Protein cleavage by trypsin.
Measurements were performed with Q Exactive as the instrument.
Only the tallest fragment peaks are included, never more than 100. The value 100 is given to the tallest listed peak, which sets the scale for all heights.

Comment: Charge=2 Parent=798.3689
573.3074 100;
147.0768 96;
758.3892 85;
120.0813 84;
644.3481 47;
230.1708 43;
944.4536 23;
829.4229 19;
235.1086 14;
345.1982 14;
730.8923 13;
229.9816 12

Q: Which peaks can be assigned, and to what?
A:
ion	m/z
y1	147.0768
b1	345.1982
b3	573.3074
b4	644.3481
b5	758.3892
b6	829.4229
b7	944.4536
imm F	120.0813
whole tag	230.1708

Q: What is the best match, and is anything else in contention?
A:
1. (tmt)-DLDANADGSVDFQ, probability 0.99